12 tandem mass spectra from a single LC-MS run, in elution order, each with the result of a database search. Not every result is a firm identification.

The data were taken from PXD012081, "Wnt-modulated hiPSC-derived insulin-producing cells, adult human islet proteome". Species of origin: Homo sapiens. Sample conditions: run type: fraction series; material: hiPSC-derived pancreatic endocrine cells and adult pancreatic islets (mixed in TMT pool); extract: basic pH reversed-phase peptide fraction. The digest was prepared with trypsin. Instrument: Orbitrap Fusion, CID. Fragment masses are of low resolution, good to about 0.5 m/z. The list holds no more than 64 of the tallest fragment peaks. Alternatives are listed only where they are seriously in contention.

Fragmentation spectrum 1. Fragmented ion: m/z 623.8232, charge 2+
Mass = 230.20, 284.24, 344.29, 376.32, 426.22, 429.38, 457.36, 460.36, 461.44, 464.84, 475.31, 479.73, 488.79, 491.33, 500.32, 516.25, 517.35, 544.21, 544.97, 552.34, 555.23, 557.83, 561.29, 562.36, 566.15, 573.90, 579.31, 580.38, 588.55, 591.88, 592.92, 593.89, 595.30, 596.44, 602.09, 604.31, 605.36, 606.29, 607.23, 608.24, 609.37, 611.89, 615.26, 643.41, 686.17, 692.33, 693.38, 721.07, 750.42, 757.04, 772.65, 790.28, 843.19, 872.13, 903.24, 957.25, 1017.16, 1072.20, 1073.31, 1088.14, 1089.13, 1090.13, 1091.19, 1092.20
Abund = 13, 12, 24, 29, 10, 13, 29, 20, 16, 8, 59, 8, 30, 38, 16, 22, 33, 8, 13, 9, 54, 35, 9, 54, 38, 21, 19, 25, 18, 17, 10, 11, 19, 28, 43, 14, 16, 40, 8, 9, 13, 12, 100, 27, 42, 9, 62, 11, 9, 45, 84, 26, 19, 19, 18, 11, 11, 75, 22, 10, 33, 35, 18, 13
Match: (+229.16)-NLWEANDR
P(correct): 0.99
Fragment ions:
b1: 344.29
a2: 429.38
b2: 457.36
y4: 475.31
y5: 604.31
precursor-H2O²⁺: 615.26
b3: 643.41
y6: 790.28

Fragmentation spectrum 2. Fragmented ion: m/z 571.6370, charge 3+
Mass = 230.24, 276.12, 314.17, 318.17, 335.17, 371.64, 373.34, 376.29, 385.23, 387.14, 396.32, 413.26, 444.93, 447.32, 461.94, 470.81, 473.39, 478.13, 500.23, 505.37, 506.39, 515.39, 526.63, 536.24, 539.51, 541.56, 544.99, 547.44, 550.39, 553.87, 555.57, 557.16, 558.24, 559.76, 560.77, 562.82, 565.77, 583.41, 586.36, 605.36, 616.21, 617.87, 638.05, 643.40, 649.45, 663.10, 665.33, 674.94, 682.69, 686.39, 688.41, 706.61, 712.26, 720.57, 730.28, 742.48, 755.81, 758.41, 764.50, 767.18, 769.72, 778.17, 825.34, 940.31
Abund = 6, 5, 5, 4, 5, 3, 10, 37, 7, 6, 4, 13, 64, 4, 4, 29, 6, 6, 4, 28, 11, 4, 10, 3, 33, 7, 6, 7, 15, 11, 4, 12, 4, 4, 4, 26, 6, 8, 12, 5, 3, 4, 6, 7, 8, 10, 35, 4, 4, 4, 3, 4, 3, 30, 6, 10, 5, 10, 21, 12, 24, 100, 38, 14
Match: (+229.16)-WK(+229.16)DYNC(+57.02)NVR
P(correct): 0.99
Fragment ions:
y6²⁺: 413.26
b3²⁺: 444.93
y7²⁺: 470.81
b4²⁺: 526.63
b5²⁺: 583.41
y8²⁺: 649.45
b7²⁺: 720.57
b8²⁺: 769.72
y6: 825.34
y7: 940.31

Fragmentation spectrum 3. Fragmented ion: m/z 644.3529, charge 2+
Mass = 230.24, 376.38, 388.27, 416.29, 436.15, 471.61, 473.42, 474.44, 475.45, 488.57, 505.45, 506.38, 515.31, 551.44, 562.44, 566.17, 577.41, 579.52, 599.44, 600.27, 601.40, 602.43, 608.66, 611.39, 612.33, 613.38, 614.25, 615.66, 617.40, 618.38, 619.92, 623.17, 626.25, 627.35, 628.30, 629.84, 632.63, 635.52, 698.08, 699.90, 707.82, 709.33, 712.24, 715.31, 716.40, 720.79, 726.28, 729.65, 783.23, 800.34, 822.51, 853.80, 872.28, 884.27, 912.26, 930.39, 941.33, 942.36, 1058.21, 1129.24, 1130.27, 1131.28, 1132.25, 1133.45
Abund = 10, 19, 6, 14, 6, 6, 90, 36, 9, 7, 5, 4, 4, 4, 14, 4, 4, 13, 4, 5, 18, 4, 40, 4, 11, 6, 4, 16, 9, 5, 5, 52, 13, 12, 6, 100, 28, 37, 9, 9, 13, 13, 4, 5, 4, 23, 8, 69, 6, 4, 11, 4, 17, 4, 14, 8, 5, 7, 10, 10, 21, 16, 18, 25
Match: (+229.16)-GEYFGEK(+229.16)
P(correct): 0.90
Fragment ions:
y1: 376.38
a2: 388.27
b2: 416.29
y2: 505.45
a3: 551.44
y3: 562.44
b3: 579.52
precursor-H2O²⁺: 635.52
y4: 709.33
b4: 726.28
y5: 872.28
b6: 912.26

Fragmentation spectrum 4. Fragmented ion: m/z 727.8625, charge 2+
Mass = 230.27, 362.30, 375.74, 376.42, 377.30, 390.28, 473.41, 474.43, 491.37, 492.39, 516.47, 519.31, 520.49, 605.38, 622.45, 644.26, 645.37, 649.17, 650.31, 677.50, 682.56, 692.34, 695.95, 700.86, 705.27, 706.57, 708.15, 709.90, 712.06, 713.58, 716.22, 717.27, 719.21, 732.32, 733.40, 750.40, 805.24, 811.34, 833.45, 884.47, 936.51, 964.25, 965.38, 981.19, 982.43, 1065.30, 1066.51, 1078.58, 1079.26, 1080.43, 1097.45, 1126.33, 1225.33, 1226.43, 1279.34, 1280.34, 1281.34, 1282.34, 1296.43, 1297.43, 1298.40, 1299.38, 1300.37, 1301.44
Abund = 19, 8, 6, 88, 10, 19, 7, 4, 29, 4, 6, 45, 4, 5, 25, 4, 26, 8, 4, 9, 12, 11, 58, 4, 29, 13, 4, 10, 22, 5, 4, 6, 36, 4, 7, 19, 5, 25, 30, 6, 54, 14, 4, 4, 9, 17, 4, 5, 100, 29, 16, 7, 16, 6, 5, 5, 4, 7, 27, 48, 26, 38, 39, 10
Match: (+229.16)-C(+57.02)EWQMDK(+229.16)
P(correct): 0.99
Fragment ions:
a1: 362.30
y4²⁺: 375.74
y1: 376.42
y1+i: 377.30
b1: 390.28
y2-H2O: 473.41
y2: 491.37
y2+i: 492.39
b2: 519.31
b2+i: 520.49
y3-NH3: 605.38
y3: 622.45
a3: 677.50
b3: 705.27
precursor-H2O²⁺: 719.21
y4-NH3: 733.40
y4: 750.40
b4: 833.45
y5: 936.51

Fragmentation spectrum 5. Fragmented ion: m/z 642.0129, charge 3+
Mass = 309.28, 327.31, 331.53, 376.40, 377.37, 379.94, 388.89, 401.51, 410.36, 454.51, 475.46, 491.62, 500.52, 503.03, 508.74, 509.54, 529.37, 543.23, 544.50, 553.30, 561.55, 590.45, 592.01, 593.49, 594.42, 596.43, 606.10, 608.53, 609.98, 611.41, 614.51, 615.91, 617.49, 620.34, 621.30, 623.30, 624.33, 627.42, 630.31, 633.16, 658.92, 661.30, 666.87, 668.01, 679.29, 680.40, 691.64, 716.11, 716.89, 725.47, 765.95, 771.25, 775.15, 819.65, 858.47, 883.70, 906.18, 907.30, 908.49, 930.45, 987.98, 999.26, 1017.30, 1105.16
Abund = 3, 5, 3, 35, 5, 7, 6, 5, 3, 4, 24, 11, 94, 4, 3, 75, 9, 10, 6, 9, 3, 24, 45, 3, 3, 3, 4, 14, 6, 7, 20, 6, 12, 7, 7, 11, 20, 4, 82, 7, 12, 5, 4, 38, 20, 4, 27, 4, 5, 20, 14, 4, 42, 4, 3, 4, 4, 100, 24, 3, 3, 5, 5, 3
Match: (+229.16)-QYASPMPTQTDVK(+229.16)
P(correct): 0.99
Fragment ions:
y1: 376.40
y1+i: 377.37
y2: 475.46
y7-H2O²⁺: 500.52
y7²⁺: 509.54
b8²⁺: 553.30
y3: 590.45
b9-H2O²⁺: 608.53
y9-H2O²⁺: 614.51
b9²⁺: 617.49
y9²⁺: 623.30
b10-H2O²⁺: 658.92
b10²⁺: 668.01
b4: 679.29
b4+i: 680.40
y4: 691.64
b11²⁺: 725.47
b12-H2O²⁺: 765.95
b12²⁺: 775.15
y5: 819.65
b6: 907.30
b6+i: 908.49

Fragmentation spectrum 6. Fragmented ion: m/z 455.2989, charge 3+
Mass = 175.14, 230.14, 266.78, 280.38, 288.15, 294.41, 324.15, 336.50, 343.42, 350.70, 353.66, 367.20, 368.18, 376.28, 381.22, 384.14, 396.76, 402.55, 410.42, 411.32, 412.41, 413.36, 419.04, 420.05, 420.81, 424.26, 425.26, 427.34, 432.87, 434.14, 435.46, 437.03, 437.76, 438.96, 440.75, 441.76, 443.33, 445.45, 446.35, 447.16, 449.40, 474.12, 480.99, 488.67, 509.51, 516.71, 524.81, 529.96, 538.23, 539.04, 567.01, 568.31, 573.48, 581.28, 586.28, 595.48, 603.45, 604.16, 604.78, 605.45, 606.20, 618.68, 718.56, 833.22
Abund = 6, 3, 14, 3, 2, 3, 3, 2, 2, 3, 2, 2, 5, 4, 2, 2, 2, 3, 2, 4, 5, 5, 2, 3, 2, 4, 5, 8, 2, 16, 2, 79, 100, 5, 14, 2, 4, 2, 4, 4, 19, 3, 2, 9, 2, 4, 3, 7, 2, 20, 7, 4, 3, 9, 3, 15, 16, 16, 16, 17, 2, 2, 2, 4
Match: (+229.16)-K(+229.16)LFQTLR
P(correct): 0.90
Fragment ions:
y1: 175.14
precursor-H2O³⁺: 449.40
b4²⁺: 488.67
b5²⁺: 539.04
b6²⁺: 595.48

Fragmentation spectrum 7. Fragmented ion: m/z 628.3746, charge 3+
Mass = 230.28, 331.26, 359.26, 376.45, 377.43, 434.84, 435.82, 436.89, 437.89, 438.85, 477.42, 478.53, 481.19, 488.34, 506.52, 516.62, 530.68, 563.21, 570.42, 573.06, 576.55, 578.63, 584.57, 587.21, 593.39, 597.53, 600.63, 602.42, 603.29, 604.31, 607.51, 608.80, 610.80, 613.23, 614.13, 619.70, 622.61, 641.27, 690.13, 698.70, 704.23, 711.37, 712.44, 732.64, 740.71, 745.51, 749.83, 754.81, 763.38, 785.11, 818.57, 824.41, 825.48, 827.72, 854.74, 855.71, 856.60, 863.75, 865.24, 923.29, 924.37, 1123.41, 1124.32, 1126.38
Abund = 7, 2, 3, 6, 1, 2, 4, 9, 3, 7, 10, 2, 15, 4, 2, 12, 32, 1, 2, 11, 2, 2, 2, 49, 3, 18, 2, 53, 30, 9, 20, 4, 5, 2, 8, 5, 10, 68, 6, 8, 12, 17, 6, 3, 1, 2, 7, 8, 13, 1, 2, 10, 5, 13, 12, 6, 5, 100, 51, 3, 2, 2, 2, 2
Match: (+229.16)-EEDK(+229.16)VLAYTK(+229.16)
P(correct): 0.99
Fragment ions:
y1: 376.45
y1+i: 377.43
y2: 477.42
y2+i: 478.53
b4²⁺: 481.19
b2: 488.34
b5²⁺: 530.68
b6²⁺: 587.21
y7²⁺: 641.27
y8²⁺: 698.70
b8²⁺: 704.23
y4: 711.37
y4+i: 712.44
y9²⁺: 763.38
y5: 824.41
y5+i: 825.48

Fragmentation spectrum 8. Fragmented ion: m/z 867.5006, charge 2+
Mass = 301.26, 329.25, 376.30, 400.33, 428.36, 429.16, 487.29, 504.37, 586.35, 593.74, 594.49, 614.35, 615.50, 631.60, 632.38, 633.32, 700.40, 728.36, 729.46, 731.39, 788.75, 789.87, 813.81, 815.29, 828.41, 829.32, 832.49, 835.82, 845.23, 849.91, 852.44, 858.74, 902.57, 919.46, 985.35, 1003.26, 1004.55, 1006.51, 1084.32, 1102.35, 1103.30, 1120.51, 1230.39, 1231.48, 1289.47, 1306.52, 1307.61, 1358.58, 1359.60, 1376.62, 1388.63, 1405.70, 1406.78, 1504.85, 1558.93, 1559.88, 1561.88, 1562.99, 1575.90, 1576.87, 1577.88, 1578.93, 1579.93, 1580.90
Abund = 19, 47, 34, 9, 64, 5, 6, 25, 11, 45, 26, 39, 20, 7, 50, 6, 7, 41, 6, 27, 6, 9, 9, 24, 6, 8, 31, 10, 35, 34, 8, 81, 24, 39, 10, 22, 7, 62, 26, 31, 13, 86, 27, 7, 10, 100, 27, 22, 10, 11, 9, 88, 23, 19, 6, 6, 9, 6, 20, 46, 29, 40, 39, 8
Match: (+229.16)-VVWNSSTVQQK(+229.16)
P(correct): 0.99
Fragment ions:
a1: 301.26
b1: 329.25
y1: 376.30
a2: 400.33
b2: 428.36
b2+i: 429.16
y2-NH3: 487.29
y2: 504.37
a3: 586.35
b3: 614.35
b3+i: 615.50
y3: 632.38
y3+i: 633.32
a4: 700.40
b4: 728.36
b4+i: 729.46
y4: 731.39
b5: 815.29
y5: 832.49
precursor-H2O²⁺: 858.74
b6: 902.57
y6: 919.46
y7: 1006.51
y8: 1120.51
y9: 1306.52
y9+i: 1307.61
b10: 1358.58
b10+i: 1359.60
y10-NH3: 1388.63
y10: 1405.70
y10+i: 1406.78

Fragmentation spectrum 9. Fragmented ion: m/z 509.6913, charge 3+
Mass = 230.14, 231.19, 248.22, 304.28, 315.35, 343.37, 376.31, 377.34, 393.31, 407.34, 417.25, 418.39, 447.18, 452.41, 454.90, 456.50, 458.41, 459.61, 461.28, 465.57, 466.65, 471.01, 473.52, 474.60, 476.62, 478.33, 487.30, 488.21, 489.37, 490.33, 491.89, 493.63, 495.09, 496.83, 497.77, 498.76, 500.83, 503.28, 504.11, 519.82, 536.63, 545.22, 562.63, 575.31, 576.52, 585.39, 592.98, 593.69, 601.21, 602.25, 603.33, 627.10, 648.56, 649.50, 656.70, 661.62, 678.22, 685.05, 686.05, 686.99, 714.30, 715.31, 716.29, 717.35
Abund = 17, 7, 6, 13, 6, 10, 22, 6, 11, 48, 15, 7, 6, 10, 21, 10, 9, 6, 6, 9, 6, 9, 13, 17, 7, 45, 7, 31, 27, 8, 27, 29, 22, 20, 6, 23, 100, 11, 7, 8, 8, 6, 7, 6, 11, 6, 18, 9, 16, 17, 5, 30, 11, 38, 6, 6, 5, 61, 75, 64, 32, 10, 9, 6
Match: (+229.16)-ILK(+229.16)PQLK(+229.16)
P(correct): 0.90
Fragment ions:
a1: 315.35
b1: 343.37
y1: 376.31
y1+i: 377.34
b3²⁺: 407.34
b5²⁺: 519.82
y5²⁺: 536.63
b6²⁺: 576.52
y6²⁺: 592.98
y4: 714.30
y4+i: 715.31

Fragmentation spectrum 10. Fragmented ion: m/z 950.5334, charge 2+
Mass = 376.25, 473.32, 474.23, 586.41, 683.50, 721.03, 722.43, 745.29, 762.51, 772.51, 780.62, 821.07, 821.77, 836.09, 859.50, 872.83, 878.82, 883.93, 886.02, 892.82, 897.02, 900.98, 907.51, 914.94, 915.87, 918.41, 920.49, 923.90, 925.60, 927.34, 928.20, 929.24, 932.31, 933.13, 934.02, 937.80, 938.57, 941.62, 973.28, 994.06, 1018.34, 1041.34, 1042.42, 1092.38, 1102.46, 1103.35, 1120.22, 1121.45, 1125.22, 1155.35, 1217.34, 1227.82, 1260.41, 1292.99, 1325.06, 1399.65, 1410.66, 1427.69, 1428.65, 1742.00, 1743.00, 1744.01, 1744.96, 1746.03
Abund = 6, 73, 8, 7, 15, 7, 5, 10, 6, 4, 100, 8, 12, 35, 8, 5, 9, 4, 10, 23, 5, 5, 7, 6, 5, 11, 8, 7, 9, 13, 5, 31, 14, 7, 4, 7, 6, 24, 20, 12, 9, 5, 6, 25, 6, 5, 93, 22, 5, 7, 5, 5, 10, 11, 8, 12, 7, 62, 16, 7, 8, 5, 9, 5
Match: (+42.01)-SEK(+229.16)ENNFPPLPK(+229.16)
P(correct): 0.99
Fragment ions:
y1: 376.25
y2: 473.32
y2+i: 474.23
y3: 586.41
y4: 683.50
b4: 745.29
y5-H2O: 762.51
y5: 780.62
y10²⁺: 821.77
b5: 859.50
y11²⁺: 886.02
y6: 927.34
y6+i: 928.20
precursor-H2O²⁺: 941.62
b6: 973.28
b7-H2O: 1102.46
b7: 1120.22
b8: 1217.34
a10: 1399.65
b10-NH3: 1410.66
b10: 1427.69
b10+i: 1428.65

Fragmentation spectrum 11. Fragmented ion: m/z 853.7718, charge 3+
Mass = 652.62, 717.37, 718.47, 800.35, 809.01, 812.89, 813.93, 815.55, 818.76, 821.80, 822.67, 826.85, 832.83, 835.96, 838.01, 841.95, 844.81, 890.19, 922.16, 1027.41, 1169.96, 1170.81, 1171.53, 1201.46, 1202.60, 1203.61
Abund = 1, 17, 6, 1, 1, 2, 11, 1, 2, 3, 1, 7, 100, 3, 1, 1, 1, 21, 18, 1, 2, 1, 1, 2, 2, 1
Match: (+229.16)-SMIM(+15.99)FGSQENK(+229.16)DPLSASSR
P(correct): 0.35
Competing matches: (+229.16)-SM(+15.99)IMFGSQENK(+229.16)DPLSASSR, probability 0.25
Fragment ions, taking the likeliest candidate:
y7: 717.37
y7+i: 718.47
y8: 832.83
b12²⁺: 922.16

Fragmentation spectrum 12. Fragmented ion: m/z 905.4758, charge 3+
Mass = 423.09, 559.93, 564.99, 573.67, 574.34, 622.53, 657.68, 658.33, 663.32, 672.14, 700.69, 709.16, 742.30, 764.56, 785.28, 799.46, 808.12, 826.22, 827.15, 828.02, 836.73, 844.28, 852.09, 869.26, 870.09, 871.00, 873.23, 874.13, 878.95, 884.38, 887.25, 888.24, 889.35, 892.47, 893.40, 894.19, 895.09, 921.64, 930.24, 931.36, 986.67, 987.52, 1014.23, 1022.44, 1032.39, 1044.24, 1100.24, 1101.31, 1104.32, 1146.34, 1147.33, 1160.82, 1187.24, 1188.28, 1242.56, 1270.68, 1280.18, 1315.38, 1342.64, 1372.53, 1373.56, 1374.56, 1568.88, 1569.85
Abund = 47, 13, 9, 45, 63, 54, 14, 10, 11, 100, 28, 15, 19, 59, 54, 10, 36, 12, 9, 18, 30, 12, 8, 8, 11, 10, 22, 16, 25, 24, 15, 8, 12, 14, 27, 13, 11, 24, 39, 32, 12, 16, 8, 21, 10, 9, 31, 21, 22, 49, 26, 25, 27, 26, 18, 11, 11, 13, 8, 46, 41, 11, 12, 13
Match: (+229.16)-K(+229.16)AADMGNPVGQSGLGMAYLYGR
P(correct): 0.99
Fragment ions:
b4²⁺: 423.09
b7²⁺: 573.67
b8²⁺: 622.53
b2 or y12²⁺: 658.33
b9²⁺: 672.14
y6: 742.30
b11²⁺: 764.56
y15²⁺: 785.28
b12²⁺: 808.12
b4-H2O: 826.22
b13²⁺: 836.73
b4: 844.28
y17²⁺: 870.09
y7: 873.23
y7+i: 874.13
b15²⁺: 921.64
y8: 930.24
b16²⁺: 986.67
b6-H2O: 1014.23
b17²⁺: 1022.44
b6: 1032.39
y10: 1100.24
y10+i: 1101.31
b18²⁺: 1104.32
b7: 1146.34
b7+i: 1147.33
b19²⁺: 1160.82
y11: 1187.24
b21²⁺: 1270.68
y12: 1315.38
b9: 1342.64
y13: 1372.53
y13+i: 1373.56